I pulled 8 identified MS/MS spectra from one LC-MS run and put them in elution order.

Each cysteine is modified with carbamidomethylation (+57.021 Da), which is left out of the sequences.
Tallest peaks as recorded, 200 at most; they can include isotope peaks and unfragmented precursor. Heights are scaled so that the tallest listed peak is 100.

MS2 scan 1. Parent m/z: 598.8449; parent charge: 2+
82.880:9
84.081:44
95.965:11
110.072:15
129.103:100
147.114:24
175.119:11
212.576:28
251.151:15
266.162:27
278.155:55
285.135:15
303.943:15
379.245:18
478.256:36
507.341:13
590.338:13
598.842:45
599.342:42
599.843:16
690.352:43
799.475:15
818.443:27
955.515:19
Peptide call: KLHKPVTDMK (confidence 0.99)
Measured neutral mass: 1195.675 Da; Residues the ladder does not order: K1-L2, P5-D8
Annotated peaks: 84.081 is immonium K-NH3, 110.072 is immonium H, 129.103 is y1-H2O, 147.114 is y1, 251.151 is internal LH, 266.162 is internal HK, 278.155 is y2, 379.245 is b3, 478.256 is y8(2+), 507.341 is b4, 590.338 is precursor-NH3(2+), 690.352 is y6, 818.443 is y7, 955.515 is y8

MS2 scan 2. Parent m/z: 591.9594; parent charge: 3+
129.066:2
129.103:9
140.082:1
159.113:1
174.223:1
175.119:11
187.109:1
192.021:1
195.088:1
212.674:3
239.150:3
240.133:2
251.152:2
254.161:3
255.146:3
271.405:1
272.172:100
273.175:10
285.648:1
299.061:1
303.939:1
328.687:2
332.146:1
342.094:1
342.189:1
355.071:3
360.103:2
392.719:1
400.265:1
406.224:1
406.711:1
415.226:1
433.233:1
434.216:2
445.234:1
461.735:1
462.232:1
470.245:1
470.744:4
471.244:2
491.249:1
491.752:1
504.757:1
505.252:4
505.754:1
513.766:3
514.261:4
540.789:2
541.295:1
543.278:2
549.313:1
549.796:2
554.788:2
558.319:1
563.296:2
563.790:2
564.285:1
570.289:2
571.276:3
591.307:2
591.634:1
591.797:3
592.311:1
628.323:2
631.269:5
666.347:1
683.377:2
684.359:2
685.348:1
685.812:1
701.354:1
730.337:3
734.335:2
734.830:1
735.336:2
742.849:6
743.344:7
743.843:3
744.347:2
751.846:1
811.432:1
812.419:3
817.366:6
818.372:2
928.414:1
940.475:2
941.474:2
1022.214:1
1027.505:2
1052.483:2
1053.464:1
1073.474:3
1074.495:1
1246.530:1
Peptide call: QKGHHIGAQSVEDDPR (confidence 0.90)
Protein's organism: Mus musculus; Measured neutral mass: 1772.856 Da; Residues the ladder does not order: Q1-I6, G7-A8, E12-D14
Annotated peaks: 129.066 is internal GA, 159.113 is internal SV-CO, 175.119 is y1, 187.109 is internal SV, 195.088 is internal GH, 239.150 is b2-H2O, 240.133 is b2-NH3, 251.152 is internal HI, 254.161 is y2-H2O, 255.146 is y2-NH3, 272.172 is y2, 273.175 is y2 M+1, 285.648 is b5-H2O(2+), 332.146 is internal GHH, 342.094 is internal EDD-H2O, 342.189 is b6-H2O(2+), 360.103 is internal EDD, 406.224 is b8-H2O(2+), 406.711 is b8-NH3(2+), 415.226 is b8(2+), 433.233 is b4-H2O, 434.216 is b4-NH3, 445.234 is internal GHHI, 470.245 is b9-H2O(2+), 470.744 is b9-NH3(2+), 471.244 is b9-NH3(2+) M+1, 513.766 is b10-H2O(2+), 514.261 is b10-NH3(2+), 563.296 is b11-H2O(2+), 563.790 is b11-NH3(2+), 570.289 is b5-H2O, 571.276 is b5-NH3, 631.269 is y5, 683.377 is b6-H2O, 684.359 is b6-NH3, 730.337 is y6, 742.849 is b14-H2O(2+), 743.344 is b14-NH3(2+), 743.843 is b14-NH3(2+) M+1, 744.347 is b14-NH3(2+) M+2, 751.846 is b14(2+), 811.432 is b8-H2O, 812.419 is b8-NH3, 817.366 is y7, 818.372 is y7 M+1, 928.414 is y8-NH3, 940.475 is b9-NH3, 941.474 is b9-NH3 M+1, 1027.505 is b10-NH3, 1073.474 is y10

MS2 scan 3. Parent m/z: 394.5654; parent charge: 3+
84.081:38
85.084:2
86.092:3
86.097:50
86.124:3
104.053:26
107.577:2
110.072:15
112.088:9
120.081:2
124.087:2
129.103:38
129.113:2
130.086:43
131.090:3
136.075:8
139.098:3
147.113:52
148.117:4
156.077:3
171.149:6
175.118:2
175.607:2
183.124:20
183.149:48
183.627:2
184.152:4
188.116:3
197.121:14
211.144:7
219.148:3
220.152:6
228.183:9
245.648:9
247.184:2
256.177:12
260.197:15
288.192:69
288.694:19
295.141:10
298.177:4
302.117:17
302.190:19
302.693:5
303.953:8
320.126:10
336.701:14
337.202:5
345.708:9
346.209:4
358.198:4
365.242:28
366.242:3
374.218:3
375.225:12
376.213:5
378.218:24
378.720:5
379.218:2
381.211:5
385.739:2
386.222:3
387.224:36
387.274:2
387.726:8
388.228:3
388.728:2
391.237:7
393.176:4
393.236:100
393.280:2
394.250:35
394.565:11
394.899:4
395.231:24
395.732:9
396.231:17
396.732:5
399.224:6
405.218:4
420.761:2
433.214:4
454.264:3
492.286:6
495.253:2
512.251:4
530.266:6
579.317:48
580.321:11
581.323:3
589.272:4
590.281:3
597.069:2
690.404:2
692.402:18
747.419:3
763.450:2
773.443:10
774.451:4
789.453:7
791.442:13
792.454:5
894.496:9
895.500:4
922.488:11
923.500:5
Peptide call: RVHPISTMIK (confidence 0.99)
Protein's organism: Mus musculus; Measured neutral mass: 1180.674 Da; Residues the ladder does not order: R1-V2
Annotated peaks: 84.081 is immonium K-NH3, 85.084 is immonium K-NH3 M+1, 86.097 is immonium L/I, 104.053 is immonium M, 110.072 is immonium H, 112.088 is immonium R-NH3, 120.081 is b2-NH3(2+), 129.103 is y1-H2O, 129.113 is a1, 130.086 is y1-NH3, 131.090 is y1-NH3 M+1, 147.113 is y1, 148.117 is y1 M+1, 183.149 is internal PI-CO, 184.152 is internal PI-CO M+1, 188.116 is b3-H2O(2+), 197.121 is b3(2+), 211.144 is internal PI, 228.183 is a2, 245.648 is b4(2+), 256.177 is b2, 260.197 is y2, 298.177 is internal PIS, 302.117 is internal STM-H2O, 302.190 is b5(2+), 302.693 is b5(2+) M+1, 320.126 is internal STM, 336.701 is b6-H2O(2+), 337.202 is b6-H2O(2+) M+1, 345.708 is b6(2+), 346.209 is b6(2+) M+1, 365.242 is a3, 375.225 is b3-H2O, 376.213 is b3-NH3, 386.222 is y7-H2O(2+), 387.224 is b7-H2O(2+), 387.726 is b7-H2O(2+) M+1, 388.228 is b7-H2O(2+) M+2, 388.728 is b7-H2O(2+) M+3, 391.237 is y3, 394.565 is precursor(3+), 394.899 is precursor(3+) M+1, 399.224 is internal PIST, 433.214 is internal ISTM, 492.286 is y4, 530.266 is internal PISTM, 579.317 is y5, 580.321 is y5 M+1, 581.323 is y5 M+2, 690.404 is b6, 692.402 is y6, 773.443 is b7-H2O, 774.451 is b7-H2O M+1, 789.453 is y7, 894.496 is a8, 895.500 is a8 M+1, 922.488 is b8

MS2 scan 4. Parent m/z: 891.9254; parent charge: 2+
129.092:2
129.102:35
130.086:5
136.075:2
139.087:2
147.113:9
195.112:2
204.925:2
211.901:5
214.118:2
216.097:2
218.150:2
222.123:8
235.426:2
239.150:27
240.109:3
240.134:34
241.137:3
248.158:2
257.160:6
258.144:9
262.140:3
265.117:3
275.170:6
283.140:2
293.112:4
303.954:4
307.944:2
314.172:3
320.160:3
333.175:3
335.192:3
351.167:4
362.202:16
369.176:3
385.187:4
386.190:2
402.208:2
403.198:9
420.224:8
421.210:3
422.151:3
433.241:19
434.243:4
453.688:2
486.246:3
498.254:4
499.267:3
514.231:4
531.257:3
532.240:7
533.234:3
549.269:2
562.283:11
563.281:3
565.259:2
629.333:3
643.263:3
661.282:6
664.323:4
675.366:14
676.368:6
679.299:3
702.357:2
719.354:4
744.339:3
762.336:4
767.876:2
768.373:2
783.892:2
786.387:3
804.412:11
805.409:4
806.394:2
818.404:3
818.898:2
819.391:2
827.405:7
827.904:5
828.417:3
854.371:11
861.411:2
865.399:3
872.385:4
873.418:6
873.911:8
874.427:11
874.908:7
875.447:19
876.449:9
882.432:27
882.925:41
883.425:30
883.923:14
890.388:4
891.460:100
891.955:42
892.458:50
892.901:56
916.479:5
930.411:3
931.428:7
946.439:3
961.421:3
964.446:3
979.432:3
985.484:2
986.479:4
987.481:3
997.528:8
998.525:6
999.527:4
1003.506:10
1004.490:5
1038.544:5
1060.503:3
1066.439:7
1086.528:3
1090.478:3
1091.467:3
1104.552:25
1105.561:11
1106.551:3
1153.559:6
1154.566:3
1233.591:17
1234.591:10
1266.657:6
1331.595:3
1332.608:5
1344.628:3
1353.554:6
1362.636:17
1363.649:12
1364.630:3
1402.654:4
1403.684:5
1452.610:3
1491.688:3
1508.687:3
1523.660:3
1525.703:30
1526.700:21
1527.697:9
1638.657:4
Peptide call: QKYEETQAELEASQK via the M+1 peak (confidence 0.90)
Measured neutral mass: 1781.836 Da (M+1 peak); Residues the ladder does not order: none
Annotated peaks: 129.102 is y1-H2O, 130.086 is y1-NH3, 136.075 is immonium Y, 147.113 is y1, 216.097 is internal SQ, 239.150 is b2-H2O, 240.134 is b2-NH3, 241.137 is b2-NH3 M+1, 257.160 is b2, 258.144 is y2-NH3, 265.117 is internal YE-CO, 275.170 is y2, 293.112 is internal YE, 314.172 is internal AEL, 362.202 is y3, 402.208 is b3-H2O, 403.198 is b3-NH3, 420.224 is b3, 421.210 is internal KYE, 433.241 is y4, 434.243 is y4 M+1, 531.257 is b4-H2O, 532.240 is b4-NH3, 549.269 is b4, 562.283 is y5, 563.281 is y5 M+1, 661.282 is b5-NH3, 675.366 is y6, 676.368 is y6 M+1, 762.336 is b6-NH3, 804.412 is y7, 805.409 is y7 M+1, 818.404 is y14-H2O(2+), 818.898 is y14-H2O(2+) M+1, 827.405 is y14(2+), 827.904 is y14(2+) M+1, 875.447 is y8, 876.449 is y8 M+1, 882.432 is precursor-H2O(2+), 882.925 is precursor-NH3(2+), 883.425 is precursor-NH3(2+) M+1, 883.923 is precursor-NH3(2+) M+2, 961.421 is b8-NH3, 986.479 is y9-NH3, 987.481 is y9-NH3 M+1, 1003.506 is y9, 1090.478 is b9-NH3, 1104.552 is y10, 1105.561 is y10 M+1, 1233.591 is y11, 1234.591 is y11 M+1, 1344.628 is y12-H2O, 1362.636 is y12, 1363.649 is y12 M+1, 1402.654 is b12-H2O, 1508.687 is y13-NH3, 1525.703 is y13, 1526.700 is y13 M+1, 1527.697 is y13 M+2

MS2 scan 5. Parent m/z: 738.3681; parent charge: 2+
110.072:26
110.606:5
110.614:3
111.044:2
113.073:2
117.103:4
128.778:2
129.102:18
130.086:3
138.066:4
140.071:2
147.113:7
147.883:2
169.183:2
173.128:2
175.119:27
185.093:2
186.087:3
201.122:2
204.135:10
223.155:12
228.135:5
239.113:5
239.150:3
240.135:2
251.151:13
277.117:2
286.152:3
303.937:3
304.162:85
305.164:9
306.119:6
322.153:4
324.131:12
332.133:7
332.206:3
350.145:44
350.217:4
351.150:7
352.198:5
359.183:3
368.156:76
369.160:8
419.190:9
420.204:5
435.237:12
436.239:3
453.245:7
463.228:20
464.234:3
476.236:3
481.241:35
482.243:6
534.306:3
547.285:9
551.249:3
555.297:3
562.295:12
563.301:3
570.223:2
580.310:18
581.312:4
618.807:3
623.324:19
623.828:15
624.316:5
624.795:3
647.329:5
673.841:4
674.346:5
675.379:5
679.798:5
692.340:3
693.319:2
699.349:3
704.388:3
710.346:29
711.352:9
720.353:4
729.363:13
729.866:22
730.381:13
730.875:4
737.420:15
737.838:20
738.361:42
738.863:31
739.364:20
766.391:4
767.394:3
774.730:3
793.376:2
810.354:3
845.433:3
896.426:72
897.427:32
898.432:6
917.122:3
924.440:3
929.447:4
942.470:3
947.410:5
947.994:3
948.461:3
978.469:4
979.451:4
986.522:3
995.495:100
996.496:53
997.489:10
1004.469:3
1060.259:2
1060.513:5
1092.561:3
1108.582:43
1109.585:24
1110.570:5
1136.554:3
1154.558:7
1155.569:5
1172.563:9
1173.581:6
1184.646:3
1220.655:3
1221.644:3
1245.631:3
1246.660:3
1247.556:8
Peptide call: ETHIVWYKDER (confidence 0.99)
Protein's organism: Mus musculus; Measured neutral mass: 1474.722 Da; Residues the ladder does not order: none
Annotated peaks: 110.072 is immonium H, 175.119 is y1, 223.155 is internal HI-CO, 239.113 is internal TH, 251.151 is internal HI, 286.152 is y2-H2O, 304.162 is y2, 305.164 is y2 M+1, 350.145 is b3-H2O, 350.217 is internal HIV, 351.150 is b3-H2O M+1, 352.198 is internal THI, 368.156 is b3, 369.160 is b3 M+1, 419.190 is y3, 453.245 is a4, 463.228 is b4-H2O, 464.234 is b4-H2O M+1, 481.241 is b4, 482.243 is b4 M+1, 547.285 is y4, 562.295 is b5-H2O, 563.301 is b5-H2O M+1, 580.310 is b5, 581.312 is b5 M+1, 623.324 is y9(2+), 623.828 is y9(2+) M+1, 673.841 is y10(2+), 674.346 is y10(2+) M+1, 692.340 is y5-H2O, 693.319 is y5-NH3, 710.346 is y5, 711.352 is y5 M+1, 729.363 is precursor-H2O(2+), 729.866 is precursor-H2O(2+) M+1, 766.391 is b6, 767.394 is b6 M+1, 896.426 is y6, 897.427 is y6 M+1, 898.432 is y6 M+2, 929.447 is b7, 978.469 is y7-NH3, 995.495 is y7, 996.496 is y7 M+1, 1108.582 is y8, 1109.585 is y8 M+1, 1154.558 is b9-H2O, 1155.569 is b9-H2O M+1, 1172.563 is b9, 1245.631 is y9

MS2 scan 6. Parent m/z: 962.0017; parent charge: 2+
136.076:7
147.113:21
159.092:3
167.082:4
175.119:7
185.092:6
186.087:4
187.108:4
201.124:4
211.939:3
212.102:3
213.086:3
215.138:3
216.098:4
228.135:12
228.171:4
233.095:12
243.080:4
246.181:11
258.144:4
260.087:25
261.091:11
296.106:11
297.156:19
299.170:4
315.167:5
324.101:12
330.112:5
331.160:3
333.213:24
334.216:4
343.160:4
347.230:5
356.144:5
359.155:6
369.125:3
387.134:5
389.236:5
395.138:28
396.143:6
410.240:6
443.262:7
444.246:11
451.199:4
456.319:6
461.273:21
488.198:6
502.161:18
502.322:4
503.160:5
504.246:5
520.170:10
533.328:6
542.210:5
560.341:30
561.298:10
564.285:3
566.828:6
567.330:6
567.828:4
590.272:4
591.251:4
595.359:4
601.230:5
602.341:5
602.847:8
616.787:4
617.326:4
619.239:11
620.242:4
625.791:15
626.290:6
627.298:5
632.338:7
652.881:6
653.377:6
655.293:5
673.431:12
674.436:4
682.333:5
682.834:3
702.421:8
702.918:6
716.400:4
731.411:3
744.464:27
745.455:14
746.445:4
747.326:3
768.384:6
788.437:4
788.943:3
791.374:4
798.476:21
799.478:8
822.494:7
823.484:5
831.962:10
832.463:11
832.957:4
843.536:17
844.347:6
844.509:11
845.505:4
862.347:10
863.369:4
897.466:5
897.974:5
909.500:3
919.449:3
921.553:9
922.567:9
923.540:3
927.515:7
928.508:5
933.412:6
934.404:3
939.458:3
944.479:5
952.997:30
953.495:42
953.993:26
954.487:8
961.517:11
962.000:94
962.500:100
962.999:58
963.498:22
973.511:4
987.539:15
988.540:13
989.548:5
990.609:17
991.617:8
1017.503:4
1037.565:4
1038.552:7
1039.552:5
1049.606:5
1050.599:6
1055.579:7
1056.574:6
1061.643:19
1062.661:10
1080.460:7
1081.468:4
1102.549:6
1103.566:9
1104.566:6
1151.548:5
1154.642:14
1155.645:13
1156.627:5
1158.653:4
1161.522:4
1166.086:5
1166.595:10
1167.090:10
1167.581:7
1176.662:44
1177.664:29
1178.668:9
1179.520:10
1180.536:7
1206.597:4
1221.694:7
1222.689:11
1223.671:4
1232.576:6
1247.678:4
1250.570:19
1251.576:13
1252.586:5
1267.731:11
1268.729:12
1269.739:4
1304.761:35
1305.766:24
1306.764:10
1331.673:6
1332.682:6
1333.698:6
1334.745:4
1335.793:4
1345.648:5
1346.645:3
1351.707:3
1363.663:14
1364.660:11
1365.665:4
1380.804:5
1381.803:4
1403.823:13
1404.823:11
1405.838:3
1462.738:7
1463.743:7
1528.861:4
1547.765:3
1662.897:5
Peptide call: EMSGDVKDAFVAIVQSVK (confidence 0.99)
Protein's organism: Mus musculus; Measured neutral mass: 1921.989 Da; Residues the ladder does not order: G4-D5
Annotated peaks: 147.113 is y1, 187.108 is internal SV, 216.098 is internal QS, 228.135 is internal VQ, 228.171 is y2-H2O, 233.095 is a2, 243.080 is b2-H2O, 246.181 is y2, 260.087 is internal SGD, 315.167 is internal KDA, 330.112 is b3-H2O, 333.213 is y3, 334.216 is y3 M+1, 359.155 is internal SGDV, 387.134 is b4-H2O, 443.262 is y4-H2O, 444.246 is y4-NH3, 461.273 is y4, 502.161 is b5-H2O, 503.160 is b5-H2O M+1, 520.170 is b5, 560.341 is y5, 590.272 is b11(2+), 601.230 is b6-H2O, 616.787 is b12-H2O(2+), 619.239 is b6, 620.242 is b6 M+1, 625.791 is b12(2+), 626.290 is b12(2+) M+1, 652.881 is y12(2+), 653.377 is y12(2+) M+1, 673.431 is y6, 674.436 is y6 M+1, 682.333 is b13(2+), 682.834 is b13(2+) M+1, 702.421 is y13(2+), 702.918 is y13(2+) M+1, 744.464 is y7, 747.326 is b7, 788.437 is y15(2+), 788.943 is y15(2+) M+1, 831.962 is y16(2+), 832.463 is y16(2+) M+1, 832.957 is y16(2+) M+2, 843.536 is y8, 844.347 is b8-H2O, 862.347 is b8, 897.466 is y17(2+), 897.974 is y17(2+) M+1, 933.412 is b9, 952.997 is precursor-H2O(2+), 953.495 is precursor-NH3(2+), 953.993 is precursor-NH3(2+) M+1, 954.487 is precursor-NH3(2+) M+2, 962.000 is precursor(2+), 962.500 is precursor(2+) M+1, 962.999 is precursor(2+) M+2, 963.498 is precursor(2+) M+3, 990.609 is y9, 991.617 is y9 M+1, 1061.643 is y10, 1080.460 is b10, 1081.468 is b10 M+1, 1151.548 is a11, 1158.653 is y11-H2O, 1161.522 is b11-H2O, 1176.662 is y11, 1177.664 is y11 M+1, 1178.668 is y11 M+2, 1179.520 is b11, 1232.576 is b12-H2O, 1250.570 is b12, 1251.576 is b12 M+1, 1252.586 is b12 M+2, 1304.761 is y12, 1305.766 is y12 M+1, 1306.764 is y12 M+2, 1345.648 is b13-H2O, 1346.645 is b13-H2O M+1, 1363.663 is b13, 1364.660 is b13 M+1, 1365.665 is b13 M+2, 1403.823 is y13, 1404.823 is y13 M+1, 1405.838 is y13 M+2, 1462.738 is b14, 1463.743 is b14 M+1, 1662.897 is y16

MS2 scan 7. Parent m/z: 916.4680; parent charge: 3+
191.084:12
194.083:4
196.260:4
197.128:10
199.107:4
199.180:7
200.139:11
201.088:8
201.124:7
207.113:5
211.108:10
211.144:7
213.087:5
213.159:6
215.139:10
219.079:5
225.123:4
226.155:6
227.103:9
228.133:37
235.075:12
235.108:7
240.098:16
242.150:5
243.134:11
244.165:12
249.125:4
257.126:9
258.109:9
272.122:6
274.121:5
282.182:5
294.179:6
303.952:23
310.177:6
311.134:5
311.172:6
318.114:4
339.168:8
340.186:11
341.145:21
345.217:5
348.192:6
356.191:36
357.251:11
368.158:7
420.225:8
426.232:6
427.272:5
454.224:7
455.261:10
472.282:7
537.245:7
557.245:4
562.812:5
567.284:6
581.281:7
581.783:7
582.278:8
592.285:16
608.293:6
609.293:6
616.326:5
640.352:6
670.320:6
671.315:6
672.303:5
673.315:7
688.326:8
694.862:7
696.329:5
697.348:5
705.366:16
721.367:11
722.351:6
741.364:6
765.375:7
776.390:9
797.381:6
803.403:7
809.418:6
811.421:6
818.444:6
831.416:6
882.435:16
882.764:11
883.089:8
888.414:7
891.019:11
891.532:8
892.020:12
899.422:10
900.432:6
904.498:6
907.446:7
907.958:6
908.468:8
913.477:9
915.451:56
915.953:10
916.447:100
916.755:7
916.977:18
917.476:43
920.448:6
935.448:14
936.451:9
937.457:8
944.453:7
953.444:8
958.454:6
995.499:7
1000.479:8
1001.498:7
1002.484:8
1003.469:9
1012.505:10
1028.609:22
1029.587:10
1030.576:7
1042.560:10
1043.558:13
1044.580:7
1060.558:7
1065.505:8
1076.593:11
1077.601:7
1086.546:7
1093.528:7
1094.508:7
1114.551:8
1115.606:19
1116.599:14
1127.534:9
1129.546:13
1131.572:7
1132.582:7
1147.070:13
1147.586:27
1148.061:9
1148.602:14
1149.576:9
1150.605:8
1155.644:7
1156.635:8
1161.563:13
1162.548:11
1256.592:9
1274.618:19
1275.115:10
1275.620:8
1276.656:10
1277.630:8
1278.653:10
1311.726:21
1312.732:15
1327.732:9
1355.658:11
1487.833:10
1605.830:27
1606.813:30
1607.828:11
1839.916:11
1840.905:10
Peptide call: VQQVPENISFPAEEEKILEFWSK (confidence 0.90)
Protein's organism: Mus musculus; Measured neutral mass: 2746.382 Da; Residues the ladder does not order: V1-Q2, P5-I8, P11-I17, W21-K23
Annotated peaks: 200.139 is a2, 211.108 is b2-NH3, 228.133 is b2, 339.168 is b3-NH3, 356.191 is b3, 420.225 is y3, 455.261 is b4, 567.284 is y4, 696.329 is y5, 803.403 is y13(2+), 809.418 is y6, 904.498 is y7-H2O, 908.468 is b8, 920.448 is y15(2+), 995.499 is b9, 1147.070 is y19(2+), 1605.830 is y13, 1839.916 is y15, 1840.905 is y15 M+1

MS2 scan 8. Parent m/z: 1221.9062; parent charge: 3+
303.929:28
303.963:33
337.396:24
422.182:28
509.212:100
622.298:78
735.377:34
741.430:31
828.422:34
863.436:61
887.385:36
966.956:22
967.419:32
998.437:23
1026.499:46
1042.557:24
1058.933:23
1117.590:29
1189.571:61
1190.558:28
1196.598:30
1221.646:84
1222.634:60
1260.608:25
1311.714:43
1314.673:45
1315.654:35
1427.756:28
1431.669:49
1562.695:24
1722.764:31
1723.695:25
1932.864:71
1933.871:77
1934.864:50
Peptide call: SMIDNETLPVEFLGGQPLCMNQYYQILSSCR (confidence 0.90)
Protein's organism: Mus musculus; Measured neutral mass: 3662.697 Da; Residues the ladder does not order: S1-Q16, P17-L18, N21-Q22, S29-R31
Annotated peaks: 422.182 is y3, 509.212 is y4, 622.298 is y5, 735.377 is y6, 863.436 is y7, 887.385 is b8-NH3, 966.956 is y15(2+), 1026.499 is y8, 1189.571 is y9, 1431.669 is y11, 1562.695 is y12, 1722.764 is y13, 1932.864 is y15, 1933.871 is y15 M+1, 1934.864 is y15 M+2

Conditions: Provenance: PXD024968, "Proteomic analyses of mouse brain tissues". Source organism: Mus musculus. The study examines brain proteome changes in a creatine transporter (Slc6a8) knockout mouse model of creatine transporter deficiency and the effect of intranasal dodecyl creatine ester treatment. Label-free proteomics was done on cortex, hippocampus, cerebellum, brain stem and muscle from wild-type, vehicle-treated knockout and treated knockout mice (8 per group). This run set holds vehicle-treated knockout and wild-type mice. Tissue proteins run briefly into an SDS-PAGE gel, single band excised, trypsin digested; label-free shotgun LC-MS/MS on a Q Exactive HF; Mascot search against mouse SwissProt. Peptides were produced with trypsin as the protease. Mass spectrometer Q Exactive HF, fragmentation HCD.